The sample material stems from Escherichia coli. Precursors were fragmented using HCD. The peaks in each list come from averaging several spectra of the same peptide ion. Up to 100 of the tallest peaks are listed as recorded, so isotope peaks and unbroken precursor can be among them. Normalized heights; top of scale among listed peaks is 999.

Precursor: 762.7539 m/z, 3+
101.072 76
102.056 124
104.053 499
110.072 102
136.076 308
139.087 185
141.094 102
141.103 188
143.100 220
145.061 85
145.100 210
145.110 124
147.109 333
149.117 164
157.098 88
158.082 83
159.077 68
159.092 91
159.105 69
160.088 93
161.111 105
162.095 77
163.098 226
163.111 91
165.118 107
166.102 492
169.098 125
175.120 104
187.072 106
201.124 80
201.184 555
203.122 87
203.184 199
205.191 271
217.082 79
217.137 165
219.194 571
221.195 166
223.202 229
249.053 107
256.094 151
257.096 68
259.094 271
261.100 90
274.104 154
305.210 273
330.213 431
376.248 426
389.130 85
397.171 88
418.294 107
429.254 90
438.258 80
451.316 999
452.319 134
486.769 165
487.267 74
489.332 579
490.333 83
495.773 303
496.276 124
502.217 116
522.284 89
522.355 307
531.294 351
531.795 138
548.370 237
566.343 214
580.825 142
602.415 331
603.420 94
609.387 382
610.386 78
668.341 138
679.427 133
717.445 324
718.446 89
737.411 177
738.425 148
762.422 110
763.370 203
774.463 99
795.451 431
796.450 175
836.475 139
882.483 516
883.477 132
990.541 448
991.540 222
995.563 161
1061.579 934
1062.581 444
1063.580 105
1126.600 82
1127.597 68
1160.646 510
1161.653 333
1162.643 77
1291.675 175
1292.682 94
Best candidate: (+304.21)-AILDGTDAVMLSGESAK(+304.21)
Confidence in the match: 99%
Mods: an iTRAQ 8-plex tag on the N-terminus and an iTRAQ 8-plex tag on K17; Molecular formula: C84[13C]14H168N24[15N]2O33S; Share of listed intensity explained: 49%; Bonds covered: 15 of 16; Protein: Pyruvate kinase I (pykF, P0AD61); Position in protein: 301-317; Taxon: Escherichia coli
Peaks accounted for: 451.316 (y1), 522.355 (y2), 609.387 (y3), 738.425 (y4), 795.451 (y5), 882.483 (y6), 995.563 (y7), 1126.600 (y8), 376.248 (b1), 489.332 (b2), 602.415 (b3), 717.445 (b4), 774.463 (b5), 990.541 (b7), 1061.579 (b8), 1160.646 (b9), 1291.675 (b10), 256.094 (internal-DGT-H2O), 274.104 (internal-DGT), 389.130 (internal-DGTD), 102.056 (imm E), 104.053 (imm M), 305.210 (whole tag), 452.319 (y1 isotope), 490.333 (b2 isotope), 603.420 (b3 isotope), 610.386 (y3 isotope), 718.446 (b4 isotope), 796.450 (y5 isotope), 883.477 (y6 isotope), 991.540 (b7 isotope), 1062.581 (b8 isotope), 1063.580 (b8 2nd isotope), 1127.597 (y8 isotope), 1161.653 (b9 isotope), 1162.643 (b9 2nd isotope), 1292.682 (b10 isotope)